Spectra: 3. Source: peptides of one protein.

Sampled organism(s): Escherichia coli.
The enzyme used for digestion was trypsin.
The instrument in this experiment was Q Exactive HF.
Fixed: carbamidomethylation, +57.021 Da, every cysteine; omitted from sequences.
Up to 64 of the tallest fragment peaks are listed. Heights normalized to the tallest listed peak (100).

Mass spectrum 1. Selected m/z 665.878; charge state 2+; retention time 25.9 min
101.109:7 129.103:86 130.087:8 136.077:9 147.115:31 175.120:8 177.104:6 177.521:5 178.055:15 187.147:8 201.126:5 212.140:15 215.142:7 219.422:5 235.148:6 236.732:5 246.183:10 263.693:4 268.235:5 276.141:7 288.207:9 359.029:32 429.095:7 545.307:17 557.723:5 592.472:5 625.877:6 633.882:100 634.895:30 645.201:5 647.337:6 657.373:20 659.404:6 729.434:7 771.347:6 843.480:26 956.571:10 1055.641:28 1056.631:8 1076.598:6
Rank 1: KM[+15.9949]VINALNANVK
Estimated probability: 0.99
Peak identities: a1 (101.109) | y1-H2O (129.103) | y1-NH3 (130.087) | y1 (147.115) | b2-CH4SO (212.140) | y2 (246.183) | b2 (276.141) | y5 (545.307) | p-NH3++ (657.373) | y7 (729.434) | y8 (843.480) | y9 (956.571) | y10 (1055.641)

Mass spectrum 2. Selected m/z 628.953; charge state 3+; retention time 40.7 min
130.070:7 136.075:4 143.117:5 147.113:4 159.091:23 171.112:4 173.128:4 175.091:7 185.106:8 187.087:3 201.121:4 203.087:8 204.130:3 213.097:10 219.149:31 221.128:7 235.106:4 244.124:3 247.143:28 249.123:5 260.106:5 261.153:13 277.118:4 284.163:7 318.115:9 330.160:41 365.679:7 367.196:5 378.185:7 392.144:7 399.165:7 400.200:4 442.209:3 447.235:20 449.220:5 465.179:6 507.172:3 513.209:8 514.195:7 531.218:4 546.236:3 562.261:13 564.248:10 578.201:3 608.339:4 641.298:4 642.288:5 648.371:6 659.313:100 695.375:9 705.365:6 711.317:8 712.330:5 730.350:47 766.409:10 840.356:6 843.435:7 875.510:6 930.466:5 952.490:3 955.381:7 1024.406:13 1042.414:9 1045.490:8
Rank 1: VFMADFEDSLAPDWNK
Estimated probability: 0.99
Peak identities: y1 (147.113) | imm W (159.091) | a2 (219.149) | b2 (247.143) | y2 (261.153) | FE internal (277.118) | y5++ (330.160) | y6++ (365.679) | b3 (378.185) | DFE internal (392.144) | PDW internal (399.165) | y3 (447.235) | b4 (449.220) | FMAD internal (465.179) | DFED internal (507.172) | PDWN internal (513.209) | b5-H2O (546.236) | y4 (562.261) | b5 (564.248) | y5-H2O (641.298) | y5-NH3 (642.288) | y5 (659.313) | b6 (711.317) | y6 (730.350) | b7 (840.356) | y7 (843.435) | y8 (930.466) | b8 (955.381) | b9-H2O (1024.406) | b9 (1042.414) | y9 (1045.490)
Further peaks fit a co-eluting peptide: TFLDQTGGLWASGALYGK, charge 3, m/z 628.99; its peaks: b2 (249.123) | y3 (367.196) | y6 (608.339) | y7 (695.375) | y8 (766.409) | y9 (952.490)

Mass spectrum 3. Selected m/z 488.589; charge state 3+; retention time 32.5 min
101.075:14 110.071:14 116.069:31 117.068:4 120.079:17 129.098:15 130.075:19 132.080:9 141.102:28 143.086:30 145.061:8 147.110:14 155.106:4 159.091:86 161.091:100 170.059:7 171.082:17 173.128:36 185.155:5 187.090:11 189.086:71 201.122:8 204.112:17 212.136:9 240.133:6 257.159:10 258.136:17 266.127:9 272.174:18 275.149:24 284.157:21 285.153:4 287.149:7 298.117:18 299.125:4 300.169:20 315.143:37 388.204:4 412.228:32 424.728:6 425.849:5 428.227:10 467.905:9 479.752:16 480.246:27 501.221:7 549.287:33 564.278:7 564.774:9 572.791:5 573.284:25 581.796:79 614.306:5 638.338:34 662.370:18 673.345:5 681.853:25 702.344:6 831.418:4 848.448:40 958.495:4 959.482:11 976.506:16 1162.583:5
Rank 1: TSIWQWIHHQK
Estimated probability: 0.99
Peak identities: imm H (110.071) | y1 (147.110) | imm W (159.091) | a2 (161.091) | SI-CO internal (173.128) | b2 (189.086) | SI internal (201.122) | y2-H2O (257.159) | IW-CO internal (272.174) | y4++ (275.149) | b3-H2O (284.157) | WQ-CO internal (287.149) | IW internal (300.169) | WQ internal (315.143) | IHH internal (388.204) | y3 (412.228) | y6++ (424.728) | IWQ internal (428.227) | y7-NH3++ (480.246) | WQW internal (501.221) | y4 (549.287) | y8-NH3++ (573.284) | y8++ (581.796) | IWQW internal (614.306) | y9++ (638.338) | y5 (662.370) | y10-NH3++ (673.345) | y10++ (681.853) | y6-NH3 (831.418) | y6 (848.448) | y7-NH3 (959.482) | y7 (976.506) | y8 (1162.583)

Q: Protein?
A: Malate synthase A (aceB, P08997).

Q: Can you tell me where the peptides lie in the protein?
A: KMVINALNANVK (101-112), VFMADFEDSLAPDWNK (113-128), TSIWQWIHHQK (456-466).

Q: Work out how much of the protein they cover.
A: They cover 39 of 533 residues (7%).